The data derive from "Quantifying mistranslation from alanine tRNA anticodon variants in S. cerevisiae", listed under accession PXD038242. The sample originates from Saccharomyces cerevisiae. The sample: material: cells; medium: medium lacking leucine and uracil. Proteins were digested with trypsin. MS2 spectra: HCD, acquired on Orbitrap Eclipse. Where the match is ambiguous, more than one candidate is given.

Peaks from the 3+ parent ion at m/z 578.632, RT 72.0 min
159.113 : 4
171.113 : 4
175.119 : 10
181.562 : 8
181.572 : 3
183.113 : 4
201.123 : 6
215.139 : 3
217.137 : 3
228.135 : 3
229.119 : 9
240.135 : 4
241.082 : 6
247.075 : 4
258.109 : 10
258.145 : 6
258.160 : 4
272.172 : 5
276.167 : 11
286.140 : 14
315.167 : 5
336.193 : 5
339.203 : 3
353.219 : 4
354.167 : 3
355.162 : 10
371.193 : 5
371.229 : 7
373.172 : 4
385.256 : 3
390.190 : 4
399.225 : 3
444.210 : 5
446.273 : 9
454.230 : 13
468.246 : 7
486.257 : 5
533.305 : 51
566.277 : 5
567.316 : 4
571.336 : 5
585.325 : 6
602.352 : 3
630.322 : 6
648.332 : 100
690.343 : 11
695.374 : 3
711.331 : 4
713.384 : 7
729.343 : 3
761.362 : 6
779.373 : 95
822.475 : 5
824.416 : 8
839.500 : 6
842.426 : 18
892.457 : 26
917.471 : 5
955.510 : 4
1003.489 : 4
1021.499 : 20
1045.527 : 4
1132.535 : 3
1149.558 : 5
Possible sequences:
#1 LDGLSVQELMDSK[Acetyl]TR | 99%
PTMs: acetylation on K13; Monoisotopic mass: 1732.8666 Da; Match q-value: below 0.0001; Protein: Inosine-5'-monophosphate dehydrogenase 3 (IMD3, P50095); Location: 20-34; Species: Saccharomyces cerevisiae; Measured neutral mass: 1732.874 Da; Order not fixed by the main ion series: L1-D2
Ions assigned:
- y1, 175.119
- y2, 276.167
- y3, 446.273
- y4, 533.305
- y5, 648.332
- y6, 779.373
- y6(2+), 390.190
- y7, 892.457
- y8, 1021.499
- y9, 1149.558
- b2, 229.119
- b3, 286.140
- b4, 399.225
- b5, 486.257
- b6, 585.325
- b7, 713.384
- b8, 842.426
- b9, 955.510
- y5-18, 630.322
- y6-18, 761.362
- y8-18, 1003.489
- y9-17, 1132.535
- y9-18(2+), 566.277
- b5-18, 468.246
- b6-18, 567.316
- b7-18, 695.374
- b8-18, 824.416
- a2, 201.123
- a3, 258.145
- a4, 371.229
- GL internal, 171.113
- VQ internal, 228.135
- MD internal, 247.075
- QE internal, 258.109
- SVQ internal, 315.167
- DSK[Acetyl]-18 internal, 355.162
- QEL internal, 371.193
- DSK[Acetyl] internal, 373.172
- SVQE internal, 444.210